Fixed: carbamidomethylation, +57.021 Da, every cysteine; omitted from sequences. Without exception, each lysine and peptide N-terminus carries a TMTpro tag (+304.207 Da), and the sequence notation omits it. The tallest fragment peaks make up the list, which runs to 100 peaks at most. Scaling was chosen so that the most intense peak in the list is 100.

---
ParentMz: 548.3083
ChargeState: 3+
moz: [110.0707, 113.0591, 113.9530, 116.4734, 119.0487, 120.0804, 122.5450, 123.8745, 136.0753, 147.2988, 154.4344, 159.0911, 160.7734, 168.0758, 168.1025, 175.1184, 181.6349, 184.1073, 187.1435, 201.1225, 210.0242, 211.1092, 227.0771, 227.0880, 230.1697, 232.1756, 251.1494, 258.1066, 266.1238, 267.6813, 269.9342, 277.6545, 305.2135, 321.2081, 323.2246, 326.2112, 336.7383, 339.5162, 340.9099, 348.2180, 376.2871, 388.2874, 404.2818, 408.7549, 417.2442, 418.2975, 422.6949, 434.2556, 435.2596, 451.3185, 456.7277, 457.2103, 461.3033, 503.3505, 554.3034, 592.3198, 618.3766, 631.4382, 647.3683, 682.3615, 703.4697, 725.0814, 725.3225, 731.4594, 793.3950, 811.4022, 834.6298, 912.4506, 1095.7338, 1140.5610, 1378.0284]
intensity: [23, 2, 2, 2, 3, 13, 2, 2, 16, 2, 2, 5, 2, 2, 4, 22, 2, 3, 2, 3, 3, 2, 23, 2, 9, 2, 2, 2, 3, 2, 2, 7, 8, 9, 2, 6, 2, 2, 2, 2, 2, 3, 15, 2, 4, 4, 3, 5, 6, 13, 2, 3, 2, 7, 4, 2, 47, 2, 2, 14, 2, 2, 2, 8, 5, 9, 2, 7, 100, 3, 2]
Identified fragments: 618.3766 = b3+, 110.0707 = imm H, 175.1184 = y1+, 404.2818 = b1+, 682.3615 = y6+, 811.4022 = y7+, 305.2135 = intact tag, 731.4594 = b4+, 912.4506 = y8+, 503.3505 = b2+, 277.6545 = y4++, 793.3950 = y7-H2O+, 554.3034 = y4+, 417.2442 = y3+, 1140.5610 = y10+, 266.1238 = int. GAH, 456.7277 = y8++, 258.1066 = int. EGA, 703.4697 = a4+, 376.2871 = a1+
ID: VVDLTEGAHIER (almost certain)
Chemical formula: C65[13C]7H120N18[15N]2O23; Calculated monoisotopic mass: 1641.9011 Da; Error: +1.2 ppm; Intensity explained: 40%; Bond coverage: 9 of 11; Precursor neutral mass: 1641.903 Da

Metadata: The protease here was trypsin. Acquired on Orbitrap Exploris 480. The software merged each recognised isotope cluster into one peak at charge 1.